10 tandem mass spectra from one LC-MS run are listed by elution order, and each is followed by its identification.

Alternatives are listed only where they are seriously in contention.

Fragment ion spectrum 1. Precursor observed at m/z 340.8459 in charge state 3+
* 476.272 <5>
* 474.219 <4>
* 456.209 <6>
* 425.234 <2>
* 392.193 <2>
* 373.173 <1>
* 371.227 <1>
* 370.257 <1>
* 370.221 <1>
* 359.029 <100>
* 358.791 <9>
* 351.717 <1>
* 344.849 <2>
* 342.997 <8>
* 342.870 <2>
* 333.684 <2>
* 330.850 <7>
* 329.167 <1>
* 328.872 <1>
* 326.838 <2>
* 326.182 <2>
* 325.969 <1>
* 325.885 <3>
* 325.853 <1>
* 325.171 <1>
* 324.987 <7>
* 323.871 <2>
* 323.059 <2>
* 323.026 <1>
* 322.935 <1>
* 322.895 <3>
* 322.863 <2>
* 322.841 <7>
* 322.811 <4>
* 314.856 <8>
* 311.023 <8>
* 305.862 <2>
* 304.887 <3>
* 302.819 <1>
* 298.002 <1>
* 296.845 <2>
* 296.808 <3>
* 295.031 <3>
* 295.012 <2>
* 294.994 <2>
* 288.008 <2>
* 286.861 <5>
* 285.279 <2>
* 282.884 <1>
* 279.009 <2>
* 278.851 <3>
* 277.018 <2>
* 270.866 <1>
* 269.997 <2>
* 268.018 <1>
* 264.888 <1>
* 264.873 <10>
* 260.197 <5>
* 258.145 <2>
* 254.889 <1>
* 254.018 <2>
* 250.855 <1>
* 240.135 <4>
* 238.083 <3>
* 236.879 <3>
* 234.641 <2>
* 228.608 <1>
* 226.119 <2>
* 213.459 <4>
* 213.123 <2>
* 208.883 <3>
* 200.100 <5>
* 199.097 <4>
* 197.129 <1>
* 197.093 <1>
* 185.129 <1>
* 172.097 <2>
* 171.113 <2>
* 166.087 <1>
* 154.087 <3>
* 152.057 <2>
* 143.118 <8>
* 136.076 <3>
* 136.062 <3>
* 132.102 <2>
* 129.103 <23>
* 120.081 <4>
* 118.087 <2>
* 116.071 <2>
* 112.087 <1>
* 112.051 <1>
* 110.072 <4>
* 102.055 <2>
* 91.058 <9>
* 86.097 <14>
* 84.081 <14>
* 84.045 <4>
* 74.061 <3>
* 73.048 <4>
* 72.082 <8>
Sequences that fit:
  KEDTASEKL: 90%
Elemental formula: C42H73N11O18
Monoisotopic mass: 1019.5135 Da
Error: +2.3 ppm
Matched intensity: 16%
Protein: EEIG family member 2 (EEIG2, Q5T8I3)
Neutral mass: 1019.516 Da
Residues whose order the peaks leave open: K1-E2, S6-E7
Matched peaks: 74.061 (immonium T) | 84.045 (immonium E-H2O) | 84.081 (immonium K-NH3) | 86.097 (immonium L/I) | 102.055 (immonium E) | 132.102 (y1) | 228.608 (b4-H2O^2) | 240.135 (b2-H2O) | 258.145 (b2) | 260.197 (y2) | 371.227 (y3-H2O) | 373.173 (b3) | 456.209 (b4-H2O) | 474.219 (b4) | 476.272 (y4)

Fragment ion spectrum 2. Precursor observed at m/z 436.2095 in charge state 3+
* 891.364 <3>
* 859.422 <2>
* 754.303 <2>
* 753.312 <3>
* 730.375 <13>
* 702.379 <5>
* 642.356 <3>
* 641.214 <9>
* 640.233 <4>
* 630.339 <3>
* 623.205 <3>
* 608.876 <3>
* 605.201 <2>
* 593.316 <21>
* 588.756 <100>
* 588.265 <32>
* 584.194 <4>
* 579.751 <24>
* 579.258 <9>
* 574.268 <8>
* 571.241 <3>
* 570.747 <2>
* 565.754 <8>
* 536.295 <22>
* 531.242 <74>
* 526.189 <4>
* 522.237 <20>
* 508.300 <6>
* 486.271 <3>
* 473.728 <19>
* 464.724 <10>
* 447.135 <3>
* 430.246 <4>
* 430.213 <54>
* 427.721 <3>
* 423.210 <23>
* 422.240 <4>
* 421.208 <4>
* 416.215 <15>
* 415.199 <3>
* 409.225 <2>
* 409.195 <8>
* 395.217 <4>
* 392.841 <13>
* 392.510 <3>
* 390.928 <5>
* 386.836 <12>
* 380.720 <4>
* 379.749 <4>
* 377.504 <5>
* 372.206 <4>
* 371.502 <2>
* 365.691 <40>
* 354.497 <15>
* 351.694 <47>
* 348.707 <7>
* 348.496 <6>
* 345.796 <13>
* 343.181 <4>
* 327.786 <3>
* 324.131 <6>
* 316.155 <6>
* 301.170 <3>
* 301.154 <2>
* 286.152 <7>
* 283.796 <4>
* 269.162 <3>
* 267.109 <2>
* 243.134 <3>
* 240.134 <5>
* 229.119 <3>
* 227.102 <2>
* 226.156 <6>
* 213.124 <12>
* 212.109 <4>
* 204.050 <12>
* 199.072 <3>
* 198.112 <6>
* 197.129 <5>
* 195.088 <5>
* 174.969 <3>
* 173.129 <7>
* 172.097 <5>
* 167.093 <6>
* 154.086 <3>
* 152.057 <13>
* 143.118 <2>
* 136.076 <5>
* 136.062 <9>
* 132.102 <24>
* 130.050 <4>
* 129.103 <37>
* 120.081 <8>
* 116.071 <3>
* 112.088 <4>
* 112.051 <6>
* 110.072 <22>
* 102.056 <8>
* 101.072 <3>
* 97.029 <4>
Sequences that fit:
  REHLGHESDNL: 99%
Elemental formula: C53H83N19O20
Monoisotopic mass: 1305.6062 Da
Error: +0.4 ppm
Matched intensity: 47%
Protein: Anamorsin (CIAPIN1, Q6FI81)
Neutral mass: 1305.607 Da
Residues whose order the peaks leave open: R1-E2
Matched peaks: 102.056 (immonium E) | 110.072 (immonium H) | 112.088 (immonium R-NH3) | 132.102 (y1) | 167.093 (int. GH-CO) | 195.088 (int. GH) | 212.109 (b3^2) | 229.119 (y2-NH3) | 267.109 (int. EH) | 286.152 (b2) | 324.131 (int. GHE) | 365.691 (b6^2) | 395.217 (a3) | 421.208 (b7-H2O^2) | 423.210 (b3) | 430.213 (b7^2) | 464.724 (b8-H2O^2) | 473.728 (b8^2) | 508.300 (a4) | 522.237 (b9-H2O^2) | 531.242 (b9^2) | 536.295 (b4) | 579.258 (b10-H2O^2) | 579.751 (b10-NH3^2) | 588.265 (b10^2) | 593.316 (b5) | 702.379 (a6) | 730.375 (b6) | 753.312 (y7-H2O) | 754.303 (y7-NH3) | 859.422 (b7)

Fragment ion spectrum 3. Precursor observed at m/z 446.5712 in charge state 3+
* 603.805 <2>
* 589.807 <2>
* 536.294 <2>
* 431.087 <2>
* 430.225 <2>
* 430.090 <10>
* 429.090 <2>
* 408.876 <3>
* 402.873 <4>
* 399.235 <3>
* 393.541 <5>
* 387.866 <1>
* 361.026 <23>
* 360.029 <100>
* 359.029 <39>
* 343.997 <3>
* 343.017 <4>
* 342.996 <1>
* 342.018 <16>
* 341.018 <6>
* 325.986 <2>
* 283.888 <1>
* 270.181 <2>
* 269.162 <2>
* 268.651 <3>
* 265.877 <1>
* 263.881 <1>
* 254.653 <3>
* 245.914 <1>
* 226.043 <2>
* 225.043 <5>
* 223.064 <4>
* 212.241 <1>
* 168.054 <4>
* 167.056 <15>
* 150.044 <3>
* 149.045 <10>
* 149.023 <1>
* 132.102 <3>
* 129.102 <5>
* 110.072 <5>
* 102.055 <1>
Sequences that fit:
  RELHEKFEHL: 90%
Elemental formula: C60H92N18O17
Monoisotopic mass: 1336.6888 Da
Error: +2.2 ppm
Matched intensity: 7%
Protein: Septin-8 (SEPTIN8, Q92599)
Neutral mass: 1336.692 Da
Residues whose order the peaks leave open: R1-L3, E5-E8
Matched peaks: 102.055 (immonium E) | 110.072 (immonium H) | 132.102 (y1) | 268.651 (b4^2) | 269.162 (y2) | 399.235 (b3) | 536.294 (b4) | 603.805 (b9^2)

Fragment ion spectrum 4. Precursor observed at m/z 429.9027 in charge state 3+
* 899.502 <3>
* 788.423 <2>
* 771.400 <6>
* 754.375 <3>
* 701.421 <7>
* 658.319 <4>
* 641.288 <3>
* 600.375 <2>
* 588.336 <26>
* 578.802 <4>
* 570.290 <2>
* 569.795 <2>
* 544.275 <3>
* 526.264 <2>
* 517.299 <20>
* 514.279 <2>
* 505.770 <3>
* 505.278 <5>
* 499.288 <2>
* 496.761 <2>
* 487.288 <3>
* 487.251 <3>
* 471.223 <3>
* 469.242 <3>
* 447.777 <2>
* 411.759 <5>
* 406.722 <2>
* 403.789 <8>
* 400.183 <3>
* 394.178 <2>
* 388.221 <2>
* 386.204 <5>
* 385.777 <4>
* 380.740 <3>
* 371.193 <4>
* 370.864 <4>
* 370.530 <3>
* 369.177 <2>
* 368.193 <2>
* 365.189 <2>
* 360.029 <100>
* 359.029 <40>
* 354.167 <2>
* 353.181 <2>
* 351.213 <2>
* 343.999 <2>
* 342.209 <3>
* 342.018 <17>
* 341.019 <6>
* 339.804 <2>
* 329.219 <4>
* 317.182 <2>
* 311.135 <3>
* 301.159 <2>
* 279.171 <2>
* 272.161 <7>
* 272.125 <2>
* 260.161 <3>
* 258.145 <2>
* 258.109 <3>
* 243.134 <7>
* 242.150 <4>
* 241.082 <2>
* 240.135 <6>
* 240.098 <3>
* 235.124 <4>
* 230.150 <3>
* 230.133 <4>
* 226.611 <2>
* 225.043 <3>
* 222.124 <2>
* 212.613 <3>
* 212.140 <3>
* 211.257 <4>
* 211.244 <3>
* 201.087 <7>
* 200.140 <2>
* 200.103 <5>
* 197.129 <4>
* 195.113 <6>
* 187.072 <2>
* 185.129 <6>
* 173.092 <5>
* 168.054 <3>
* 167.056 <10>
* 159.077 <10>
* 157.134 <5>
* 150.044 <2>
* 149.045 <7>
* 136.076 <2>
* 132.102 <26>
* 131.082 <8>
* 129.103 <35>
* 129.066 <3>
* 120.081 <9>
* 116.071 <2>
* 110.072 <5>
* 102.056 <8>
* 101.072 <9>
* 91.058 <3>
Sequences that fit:
  KEQTGNLKQEL: 99%
Elemental formula: C54H94N16O20
Monoisotopic mass: 1286.6830 Da
Error: +2.5 ppm
Matched intensity: 24%
Protein: ATP-dependent RNA helicase DDX24 (DDX24, Q9GZR7)
Neutral mass: 1286.686 Da
Residues whose order the peaks leave open: K1-E2
Matched peaks: 101.072 (immonium Q) | 102.056 (immonium E) | 132.102 (y1) | 230.150 (a2) | 235.124 (b4-H2O^2) | 240.135 (b2-H2O) | 243.134 (y2-H2O) | 258.145 (b2) | 368.193 (b3-H2O) | 369.177 (b3-NH3) | 371.193 (y3-H2O) | 386.204 (b3) | 469.242 (b4-H2O) | 487.251 (b4) | 499.288 (y4-H2O) | 505.278 (b9-H2O^2) | 505.770 (b9-NH3^2) | 514.279 (b9^2) | 517.299 (y4) | 526.264 (b5-H2O) | 544.275 (b5) | 569.795 (b10-H2O^2) | 570.290 (b10-NH3^2) | 578.802 (b10^2) | 641.288 (b6-NH3) | 658.319 (b6) | 754.375 (b7-NH3) | 771.400 (b7) | 899.502 (b8)

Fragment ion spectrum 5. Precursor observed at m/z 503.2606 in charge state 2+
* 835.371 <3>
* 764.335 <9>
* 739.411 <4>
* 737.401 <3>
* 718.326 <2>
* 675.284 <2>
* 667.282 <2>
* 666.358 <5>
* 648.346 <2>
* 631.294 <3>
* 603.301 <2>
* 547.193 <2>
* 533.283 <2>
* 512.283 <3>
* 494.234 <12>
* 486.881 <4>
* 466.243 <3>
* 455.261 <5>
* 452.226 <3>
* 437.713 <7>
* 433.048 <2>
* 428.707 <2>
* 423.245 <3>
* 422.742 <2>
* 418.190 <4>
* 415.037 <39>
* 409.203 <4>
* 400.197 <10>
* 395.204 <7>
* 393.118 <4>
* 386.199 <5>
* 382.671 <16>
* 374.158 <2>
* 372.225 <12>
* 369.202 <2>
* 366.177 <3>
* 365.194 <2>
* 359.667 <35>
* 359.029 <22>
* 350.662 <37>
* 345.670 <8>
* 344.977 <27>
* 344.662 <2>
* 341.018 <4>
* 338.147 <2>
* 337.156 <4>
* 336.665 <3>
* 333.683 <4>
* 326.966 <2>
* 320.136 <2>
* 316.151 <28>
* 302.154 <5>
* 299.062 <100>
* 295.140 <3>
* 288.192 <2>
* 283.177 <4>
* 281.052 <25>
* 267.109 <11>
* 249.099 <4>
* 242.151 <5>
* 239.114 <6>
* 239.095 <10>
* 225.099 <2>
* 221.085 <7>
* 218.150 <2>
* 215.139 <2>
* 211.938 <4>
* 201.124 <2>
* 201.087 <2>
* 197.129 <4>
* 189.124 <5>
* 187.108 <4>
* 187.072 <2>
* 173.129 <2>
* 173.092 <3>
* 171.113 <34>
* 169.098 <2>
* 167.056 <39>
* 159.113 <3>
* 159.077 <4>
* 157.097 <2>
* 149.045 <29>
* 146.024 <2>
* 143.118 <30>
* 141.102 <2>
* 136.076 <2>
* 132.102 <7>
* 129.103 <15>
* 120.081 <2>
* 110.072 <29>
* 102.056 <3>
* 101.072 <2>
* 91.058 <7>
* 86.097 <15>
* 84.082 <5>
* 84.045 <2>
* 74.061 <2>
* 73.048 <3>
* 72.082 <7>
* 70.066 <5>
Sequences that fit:
  HEAGVHSVGL: 99%
Elemental formula: C43H68N14O14
Monoisotopic mass: 1004.5039 Da
Error: +2.7 ppm
Matched intensity: 33%
Protein: Nuclear pore complex protein Nup88 (NUP88, Q99567)
Neutral mass: 1004.507 Da
Residues whose order the peaks leave open: H1-E2, G4-V5
Matched peaks: 72.082 (immonium V) | 84.045 (immonium E-H2O) | 86.097 (immonium L/I) | 102.056 (immonium E) | 110.072 (immonium H) | 132.102 (y1) | 171.113 (y2-H2O) | 189.124 (y2) | 239.114 (a2) | 249.099 (b2-H2O) | 267.109 (b2) | 288.192 (y3) | 316.151 (b6^2) | 320.136 (b3-H2O) | 338.147 (b3) | 350.662 (b7-H2O^2) | 359.667 (b7^2) | 365.194 (int. AGVH) | 400.197 (b8-H2O^2) | 409.203 (b8^2) | 428.707 (b9-H2O^2) | 437.713 (b9^2) | 466.243 (a5) | 494.234 (b5) | 512.283 (y5) | 603.301 (a6) | 631.294 (b6) | 718.326 (b7) | 739.411 (y8)

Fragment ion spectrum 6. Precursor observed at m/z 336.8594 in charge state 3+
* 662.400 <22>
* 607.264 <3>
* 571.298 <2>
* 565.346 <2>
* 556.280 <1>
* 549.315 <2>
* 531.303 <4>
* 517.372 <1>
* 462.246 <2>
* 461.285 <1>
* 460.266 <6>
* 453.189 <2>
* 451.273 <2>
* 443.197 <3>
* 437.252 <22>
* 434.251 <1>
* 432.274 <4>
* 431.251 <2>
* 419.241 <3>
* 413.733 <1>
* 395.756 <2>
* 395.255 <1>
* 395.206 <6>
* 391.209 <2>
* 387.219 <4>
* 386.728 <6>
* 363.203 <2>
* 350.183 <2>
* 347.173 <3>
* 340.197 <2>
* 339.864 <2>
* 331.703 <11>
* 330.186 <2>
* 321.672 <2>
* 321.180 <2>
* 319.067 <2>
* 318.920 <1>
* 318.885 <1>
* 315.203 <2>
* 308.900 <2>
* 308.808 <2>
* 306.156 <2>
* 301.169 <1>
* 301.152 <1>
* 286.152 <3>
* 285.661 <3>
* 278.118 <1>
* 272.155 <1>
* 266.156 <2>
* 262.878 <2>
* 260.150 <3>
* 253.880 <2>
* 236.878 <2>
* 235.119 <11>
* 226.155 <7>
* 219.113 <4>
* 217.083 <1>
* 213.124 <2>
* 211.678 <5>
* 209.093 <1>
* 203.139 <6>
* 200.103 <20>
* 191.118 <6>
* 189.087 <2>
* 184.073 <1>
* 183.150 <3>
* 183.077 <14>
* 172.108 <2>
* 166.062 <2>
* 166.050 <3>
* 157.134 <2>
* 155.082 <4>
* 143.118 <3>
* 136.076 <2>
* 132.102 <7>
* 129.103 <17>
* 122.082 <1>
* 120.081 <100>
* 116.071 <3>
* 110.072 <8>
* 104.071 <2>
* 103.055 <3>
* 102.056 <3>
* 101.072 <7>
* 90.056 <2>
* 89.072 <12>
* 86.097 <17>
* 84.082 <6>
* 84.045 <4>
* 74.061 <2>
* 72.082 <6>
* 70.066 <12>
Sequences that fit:
  FAQPKPHAL: 99%
Elemental formula: C48H73N13O11
Monoisotopic mass: 1007.5553 Da
Error: +1.1 ppm
Matched intensity: 63%
Protein: Glutamate-rich protein 5 (ERICH5, Q6P6B1)
Neutral mass: 1007.556 Da
Residues whose order the peaks leave open: none
Matched peaks: 70.066 (immonium P) | 84.045 (immonium Q-NH3) | 84.082 (immonium K-NH3) | 86.097 (immonium L/I) | 101.072 (immonium Q) | 110.072 (immonium H) | 120.081 (immonium F) | 132.102 (y1) | 172.108 (int. AQ-CO) | 191.118 (a2) | 200.103 (int. AQ) | 203.139 (y2) | 219.113 (b2) | 226.155 (int. PK) | 235.119 (int. PH) | 306.156 (int. PHA) | 331.703 (y6^2) | 340.197 (y3) | 347.173 (b3) | 387.219 (y7-NH3^2) | 395.206 (b7-NH3^2) | 419.241 (y4-H2O) | 431.251 (y8^2) | 434.251 (int. KPHA) | 437.252 (y4) | 460.266 (int. PKPH) | 531.303 (int. PKPHA) | 565.346 (y5) | 662.400 (y6)

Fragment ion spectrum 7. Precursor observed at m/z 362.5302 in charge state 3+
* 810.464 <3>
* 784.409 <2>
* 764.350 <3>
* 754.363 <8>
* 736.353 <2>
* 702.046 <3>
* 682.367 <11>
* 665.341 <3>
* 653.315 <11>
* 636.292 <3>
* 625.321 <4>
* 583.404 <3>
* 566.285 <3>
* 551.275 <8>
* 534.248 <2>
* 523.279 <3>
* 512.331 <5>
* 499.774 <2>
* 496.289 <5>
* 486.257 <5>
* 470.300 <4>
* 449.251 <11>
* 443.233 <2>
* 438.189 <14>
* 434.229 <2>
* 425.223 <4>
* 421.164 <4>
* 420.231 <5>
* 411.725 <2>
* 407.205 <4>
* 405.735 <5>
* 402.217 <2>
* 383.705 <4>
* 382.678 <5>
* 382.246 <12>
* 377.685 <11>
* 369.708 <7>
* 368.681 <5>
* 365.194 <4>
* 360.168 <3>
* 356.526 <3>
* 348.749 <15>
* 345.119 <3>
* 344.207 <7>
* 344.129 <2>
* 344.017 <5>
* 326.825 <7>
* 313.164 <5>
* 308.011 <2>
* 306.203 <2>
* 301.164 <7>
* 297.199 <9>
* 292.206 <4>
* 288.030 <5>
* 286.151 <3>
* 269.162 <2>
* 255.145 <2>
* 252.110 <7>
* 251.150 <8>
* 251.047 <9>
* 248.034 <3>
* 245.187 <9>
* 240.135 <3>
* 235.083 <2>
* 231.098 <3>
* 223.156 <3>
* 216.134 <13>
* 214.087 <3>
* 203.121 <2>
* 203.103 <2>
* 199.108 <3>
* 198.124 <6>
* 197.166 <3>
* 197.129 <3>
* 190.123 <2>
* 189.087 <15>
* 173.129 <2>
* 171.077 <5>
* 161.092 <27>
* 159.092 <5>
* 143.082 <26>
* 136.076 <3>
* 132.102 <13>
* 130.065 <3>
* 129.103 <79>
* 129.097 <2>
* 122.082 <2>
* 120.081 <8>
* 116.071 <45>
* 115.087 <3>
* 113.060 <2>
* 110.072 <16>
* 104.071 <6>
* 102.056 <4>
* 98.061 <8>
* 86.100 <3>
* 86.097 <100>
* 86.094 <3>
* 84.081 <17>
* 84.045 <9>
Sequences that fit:
  STSKWNHLL: 99%
Elemental formula: C49H76N14O14
Monoisotopic mass: 1084.5665 Da
Error: +2.0 ppm
Matched intensity: 38%
Protein: Acyl-CoA (8-3)-desaturase (FADS1, O60427)
Neutral mass: 1084.569 Da
Residues whose order the peaks leave open: none
Matched peaks: 84.081 (immonium K-NH3) | 86.097 (immonium L/I) | 110.072 (immonium H) | 132.102 (y1) | 159.092 (immonium W) | 161.092 (a2) | 171.077 (b2-H2O) | 189.087 (b2) | 240.135 (y4-NH3^2) | 245.187 (y2) | 356.526 (parent-H2O^3) | 365.194 (int. NHL) | 382.246 (y3) | 402.217 (int. SKW) | 405.735 (y6^2) | 438.189 (int. WNH) | 449.251 (y7^2) | 496.289 (y4) | 499.774 (y8^2) | 551.275 (int. WNHL) | 566.285 (int. KWNH) | 665.341 (y5-NH3) | 682.367 (y5) | 810.464 (y6)

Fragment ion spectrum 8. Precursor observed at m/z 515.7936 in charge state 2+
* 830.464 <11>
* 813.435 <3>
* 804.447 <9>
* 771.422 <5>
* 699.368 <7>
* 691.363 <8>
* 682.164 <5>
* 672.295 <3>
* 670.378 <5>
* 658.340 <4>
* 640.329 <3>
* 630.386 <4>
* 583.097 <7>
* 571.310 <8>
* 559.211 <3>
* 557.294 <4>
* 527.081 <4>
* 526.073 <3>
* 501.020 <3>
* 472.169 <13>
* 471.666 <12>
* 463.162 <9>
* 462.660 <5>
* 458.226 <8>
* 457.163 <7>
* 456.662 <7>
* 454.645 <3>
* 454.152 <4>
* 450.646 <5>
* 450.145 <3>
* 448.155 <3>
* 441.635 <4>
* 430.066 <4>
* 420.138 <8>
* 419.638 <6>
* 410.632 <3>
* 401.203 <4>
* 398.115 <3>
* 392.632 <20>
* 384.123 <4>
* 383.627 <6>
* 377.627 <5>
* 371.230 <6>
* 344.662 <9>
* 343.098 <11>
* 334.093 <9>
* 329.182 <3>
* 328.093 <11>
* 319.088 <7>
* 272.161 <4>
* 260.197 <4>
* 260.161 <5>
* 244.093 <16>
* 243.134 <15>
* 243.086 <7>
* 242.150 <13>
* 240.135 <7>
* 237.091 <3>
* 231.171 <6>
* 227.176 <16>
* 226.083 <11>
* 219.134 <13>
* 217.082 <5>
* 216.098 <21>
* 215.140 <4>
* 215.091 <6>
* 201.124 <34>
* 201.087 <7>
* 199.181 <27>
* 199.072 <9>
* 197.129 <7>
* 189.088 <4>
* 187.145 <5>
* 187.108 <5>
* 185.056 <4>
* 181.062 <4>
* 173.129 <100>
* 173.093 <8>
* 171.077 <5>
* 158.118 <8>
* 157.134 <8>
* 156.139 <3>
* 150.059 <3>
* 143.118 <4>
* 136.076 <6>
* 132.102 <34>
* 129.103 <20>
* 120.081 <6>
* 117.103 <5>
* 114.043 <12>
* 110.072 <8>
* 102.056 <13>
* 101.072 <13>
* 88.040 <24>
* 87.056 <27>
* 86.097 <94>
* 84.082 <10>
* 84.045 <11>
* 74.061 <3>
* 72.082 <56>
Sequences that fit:
  SLAEKELQL: 99%
Elemental formula: C45H79N11O16
Monoisotopic mass: 1029.5706 Da
Error: +2.0 ppm
Matched intensity: 38%
Protein: Transcription factor SOX-13 (SOX13, Q9UN79)
Neutral mass: 1029.573 Da
Residues whose order the peaks leave open: S1-L2, K5-E6
Matched peaks: 84.045 (immonium E-H2O) | 84.082 (immonium K-NH3) | 86.097 (immonium L/I) | 101.072 (immonium Q) | 102.056 (immonium E) | 132.102 (y1) | 173.129 (a2) | 201.124 (b2) | 242.150 (y2-H2O) | 243.134 (y2-NH3) | 260.161 (y2) | 272.161 (b3) | 329.182 (int. AEK) | 371.230 (int. KEL) | 401.203 (b4) | 458.226 (int. AEKE) | 630.386 (y5) | 640.329 (b6-H2O) | 658.340 (b6) | 771.422 (b7) | 813.435 (y7-NH3) | 830.464 (y7)

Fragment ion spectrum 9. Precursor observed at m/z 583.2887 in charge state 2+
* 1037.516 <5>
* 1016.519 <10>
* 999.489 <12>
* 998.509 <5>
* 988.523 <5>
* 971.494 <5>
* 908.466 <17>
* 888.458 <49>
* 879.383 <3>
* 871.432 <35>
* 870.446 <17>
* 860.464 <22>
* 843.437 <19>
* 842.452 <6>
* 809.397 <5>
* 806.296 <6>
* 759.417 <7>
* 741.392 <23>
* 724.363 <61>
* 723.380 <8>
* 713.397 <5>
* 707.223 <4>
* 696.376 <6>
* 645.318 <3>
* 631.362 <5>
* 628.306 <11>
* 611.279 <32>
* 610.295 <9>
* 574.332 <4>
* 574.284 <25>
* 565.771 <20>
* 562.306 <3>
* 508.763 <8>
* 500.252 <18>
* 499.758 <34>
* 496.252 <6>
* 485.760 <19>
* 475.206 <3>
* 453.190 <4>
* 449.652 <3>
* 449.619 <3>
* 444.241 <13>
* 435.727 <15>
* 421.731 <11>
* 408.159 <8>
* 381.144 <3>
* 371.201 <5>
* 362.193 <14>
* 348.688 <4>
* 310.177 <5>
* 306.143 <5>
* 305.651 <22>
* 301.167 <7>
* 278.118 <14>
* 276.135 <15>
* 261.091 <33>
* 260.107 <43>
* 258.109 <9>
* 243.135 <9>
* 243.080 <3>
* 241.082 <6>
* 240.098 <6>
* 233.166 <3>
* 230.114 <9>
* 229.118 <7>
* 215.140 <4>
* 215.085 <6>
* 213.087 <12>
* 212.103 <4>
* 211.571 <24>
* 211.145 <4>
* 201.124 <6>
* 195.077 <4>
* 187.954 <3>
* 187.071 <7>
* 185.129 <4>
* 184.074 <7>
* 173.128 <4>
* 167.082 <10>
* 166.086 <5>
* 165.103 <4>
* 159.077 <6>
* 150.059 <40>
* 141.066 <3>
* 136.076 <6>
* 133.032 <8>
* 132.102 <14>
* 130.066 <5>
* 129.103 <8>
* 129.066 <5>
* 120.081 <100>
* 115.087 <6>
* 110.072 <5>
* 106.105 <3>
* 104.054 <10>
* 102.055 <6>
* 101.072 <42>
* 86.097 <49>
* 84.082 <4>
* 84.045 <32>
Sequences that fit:
  QEVRDLFQM: 99%
Elemental formula: C50H80N14O16S
Monoisotopic mass: 1164.5597 Da
Error: +2.7 ppm
Matched intensity: 72%
Protein: Uridine-cytidine kinase 2 (UCK2, Q9BZX2)
Neutral mass: 1164.563 Da
Residues whose order the peaks leave open: R4-D5
Matched peaks: 84.045 (immonium E-H2O) | 86.097 (immonium L/I) | 101.072 (a1) | 102.055 (immonium E) | 104.054 (immonium M) | 120.081 (immonium F) | 150.059 (y1) | 201.124 (int. EV-CO) | 229.118 (int. EV) | 230.114 (a2) | 240.098 (b2-H2O) | 241.082 (b2-NH3) | 258.109 (b2) | 260.107 (y2-H2O) | 261.091 (y2-NH3) | 276.135 (int. FQ) | 278.118 (y2) | 305.651 (b5-H2O^2) | 306.143 (b5-NH3^2) | 362.193 (b6-H2O^2) | 371.201 (b6^2) | 408.159 (y3-NH3) | 435.727 (b7-H2O^2) | 496.252 (b4-NH3) | 499.758 (b8-H2O^2) | 500.252 (b8-NH3^2) | 508.763 (b8^2) | 574.284 (parent-H2O^2) | 610.295 (b5-H2O) | 611.279 (b5-NH3) | 628.306 (b5) | 713.397 (a6) | 723.380 (b6-H2O) | 724.363 (b6-NH3) | 741.392 (b6) | 809.397 (y6) | 860.464 (a7) | 870.446 (b7-H2O) | 871.432 (b7-NH3) | 888.458 (b7) | 908.466 (y7) | 988.523 (a8) | 998.509 (b8-H2O) | 999.489 (b8-NH3) | 1016.519 (b8) | 1037.516 (y8)

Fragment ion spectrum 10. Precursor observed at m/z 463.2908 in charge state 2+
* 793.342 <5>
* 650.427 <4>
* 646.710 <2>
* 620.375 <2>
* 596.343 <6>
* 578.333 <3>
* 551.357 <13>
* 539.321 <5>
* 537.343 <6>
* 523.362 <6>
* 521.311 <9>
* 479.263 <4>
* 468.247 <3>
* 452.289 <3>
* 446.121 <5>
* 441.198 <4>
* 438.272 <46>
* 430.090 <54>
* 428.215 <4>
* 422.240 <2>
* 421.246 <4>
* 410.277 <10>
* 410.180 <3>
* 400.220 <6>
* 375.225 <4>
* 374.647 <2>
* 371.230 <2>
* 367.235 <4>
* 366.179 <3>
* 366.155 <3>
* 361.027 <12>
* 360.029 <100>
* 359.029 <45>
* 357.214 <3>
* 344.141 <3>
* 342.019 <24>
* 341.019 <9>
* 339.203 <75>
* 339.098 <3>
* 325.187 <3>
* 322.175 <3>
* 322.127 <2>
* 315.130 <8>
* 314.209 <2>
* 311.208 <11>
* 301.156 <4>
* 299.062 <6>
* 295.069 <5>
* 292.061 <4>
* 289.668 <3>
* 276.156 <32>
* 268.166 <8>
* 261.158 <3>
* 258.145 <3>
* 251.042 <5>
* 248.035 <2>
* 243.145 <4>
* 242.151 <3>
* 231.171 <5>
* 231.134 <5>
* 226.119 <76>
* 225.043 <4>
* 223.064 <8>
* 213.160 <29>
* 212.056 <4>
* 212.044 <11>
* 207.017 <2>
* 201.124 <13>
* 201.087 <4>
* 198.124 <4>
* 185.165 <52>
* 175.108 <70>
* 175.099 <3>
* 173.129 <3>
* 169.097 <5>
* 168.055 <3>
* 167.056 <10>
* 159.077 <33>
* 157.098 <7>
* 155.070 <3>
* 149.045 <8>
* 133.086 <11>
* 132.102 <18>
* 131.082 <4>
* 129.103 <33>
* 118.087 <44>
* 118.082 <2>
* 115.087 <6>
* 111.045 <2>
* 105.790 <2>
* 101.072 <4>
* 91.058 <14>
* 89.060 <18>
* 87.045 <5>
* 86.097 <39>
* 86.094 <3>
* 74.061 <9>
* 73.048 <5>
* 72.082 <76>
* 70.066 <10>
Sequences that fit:
  VLPQIVTGV: 99%
Elemental formula: C43H76N10O12
Monoisotopic mass: 924.5644 Da
Error: +2.8 ppm
Matched intensity: 44%
Protein: Multidrug and toxin extrusion protein 1 (SLC47A1, Q96FL8)
Neutral mass: 924.567 Da
Residues whose order the peaks leave open: V1-L2, P3-Q4
Matched peaks: 70.066 (immonium P) | 72.082 (immonium V) | 74.061 (immonium T) | 86.097 (immonium L/I) | 101.072 (immonium Q) | 118.087 (y1) | 157.098 (y2-H2O) | 175.108 (y2) | 185.165 (a2) | 213.160 (b2) | 258.145 (y3-H2O) | 276.156 (y3) | 314.209 (int. IVT) | 339.203 (int. LPQ) | 357.214 (y4-H2O) | 371.230 (int. IVTG) | 375.225 (y4) | 410.277 (a4) | 421.246 (b4-NH3) | 438.272 (b4) | 452.289 (int. LPQI) | 523.362 (a5) | 539.321 (int. PQIVT) | 551.357 (b5) | 596.343 (int. PQIVTG) | 650.427 (b6)

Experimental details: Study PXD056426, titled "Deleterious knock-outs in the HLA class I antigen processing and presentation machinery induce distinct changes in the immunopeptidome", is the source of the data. Sample species: Homo sapiens. Sample details: strain: HAP1; material: cultured cells; extract: HLA class I immunopeptides (W6/32 immunoprecipitation). No protease was added before measurement. For these measurements the instrument was Q Exactive HF and fragmentation was done by HCD.